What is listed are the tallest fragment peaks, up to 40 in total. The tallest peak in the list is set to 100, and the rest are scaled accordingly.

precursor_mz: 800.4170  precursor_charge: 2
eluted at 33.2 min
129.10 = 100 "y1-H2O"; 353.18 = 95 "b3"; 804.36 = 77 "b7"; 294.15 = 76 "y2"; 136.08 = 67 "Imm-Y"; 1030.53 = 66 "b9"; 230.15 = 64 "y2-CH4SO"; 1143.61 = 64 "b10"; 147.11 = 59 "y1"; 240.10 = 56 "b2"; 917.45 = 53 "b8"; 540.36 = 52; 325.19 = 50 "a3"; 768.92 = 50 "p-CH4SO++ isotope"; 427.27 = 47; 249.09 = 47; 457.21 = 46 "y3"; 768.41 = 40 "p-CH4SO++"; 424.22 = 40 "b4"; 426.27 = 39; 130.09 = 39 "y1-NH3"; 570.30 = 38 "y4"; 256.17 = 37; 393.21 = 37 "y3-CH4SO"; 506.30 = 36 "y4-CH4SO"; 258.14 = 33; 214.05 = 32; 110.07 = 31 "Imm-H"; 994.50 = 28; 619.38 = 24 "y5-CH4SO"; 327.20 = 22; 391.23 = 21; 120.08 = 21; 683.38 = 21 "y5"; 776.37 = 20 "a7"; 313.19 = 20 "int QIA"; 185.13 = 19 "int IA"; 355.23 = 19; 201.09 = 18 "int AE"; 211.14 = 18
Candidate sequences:
- [-17.0265]-QQIAENHIILYM[+15.9949]K: 99%
Modifications: cyclisation to pyroglutamate on the N-terminus and oxidation on M12
Molecular formula: C72H114N18O21S
Calculated monoisotopic mass: 1598.8127 Da
Precursor mass error: +4.2 ppm
Matched intensity: 76%
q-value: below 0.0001
Residues whose order the peaks leave open: Q1-Q2, E5-H7

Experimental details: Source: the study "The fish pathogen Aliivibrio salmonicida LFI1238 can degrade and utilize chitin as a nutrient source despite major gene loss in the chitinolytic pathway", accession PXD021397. This one is from Aliivibrio salmonicida LFI1238. Sample details: strain: LFI1238; medium: minimal medium with 1% beta-chitin as sole carbon source; time: mid-exponential phase. Enzyme: trypsin. Instrument: Q Exactive; fragmentation: HCD.